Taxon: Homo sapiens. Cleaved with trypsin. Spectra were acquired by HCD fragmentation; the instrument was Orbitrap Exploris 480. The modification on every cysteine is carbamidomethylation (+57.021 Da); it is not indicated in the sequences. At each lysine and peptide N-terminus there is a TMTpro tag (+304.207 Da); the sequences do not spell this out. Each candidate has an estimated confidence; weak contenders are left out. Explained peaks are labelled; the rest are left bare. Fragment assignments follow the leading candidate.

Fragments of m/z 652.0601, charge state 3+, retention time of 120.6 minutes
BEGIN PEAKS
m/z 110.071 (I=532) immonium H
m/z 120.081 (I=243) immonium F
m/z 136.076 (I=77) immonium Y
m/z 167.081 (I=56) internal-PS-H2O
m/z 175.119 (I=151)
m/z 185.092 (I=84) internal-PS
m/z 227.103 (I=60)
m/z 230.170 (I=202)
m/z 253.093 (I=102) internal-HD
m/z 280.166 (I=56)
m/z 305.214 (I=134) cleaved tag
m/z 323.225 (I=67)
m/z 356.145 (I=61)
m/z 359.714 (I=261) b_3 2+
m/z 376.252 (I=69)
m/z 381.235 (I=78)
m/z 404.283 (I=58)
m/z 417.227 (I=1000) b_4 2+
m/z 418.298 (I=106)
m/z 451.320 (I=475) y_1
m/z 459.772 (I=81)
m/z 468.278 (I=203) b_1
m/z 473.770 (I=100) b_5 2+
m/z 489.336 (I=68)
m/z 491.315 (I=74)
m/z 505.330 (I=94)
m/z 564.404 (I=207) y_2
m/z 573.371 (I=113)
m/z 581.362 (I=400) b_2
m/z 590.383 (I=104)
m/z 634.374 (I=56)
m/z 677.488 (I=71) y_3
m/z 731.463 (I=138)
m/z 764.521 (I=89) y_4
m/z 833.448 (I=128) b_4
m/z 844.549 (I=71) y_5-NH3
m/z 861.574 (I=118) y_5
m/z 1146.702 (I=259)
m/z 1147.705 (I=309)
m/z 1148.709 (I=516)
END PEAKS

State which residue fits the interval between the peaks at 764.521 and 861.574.
The spacing comes out at 97.053. That corresponds to proline (P), residue mass 97.053.

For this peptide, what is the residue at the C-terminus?
Lysine (K)

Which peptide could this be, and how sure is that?
YIHDLFPSLIK - very high

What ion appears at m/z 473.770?
m/z: 473.770 | Ion: b_5 2+ | Description: the first 5 residues (YIHDL), charge 2+

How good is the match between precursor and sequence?
The theoretical value, m/z 652.0601, yields a relative error of 0.0 ppm.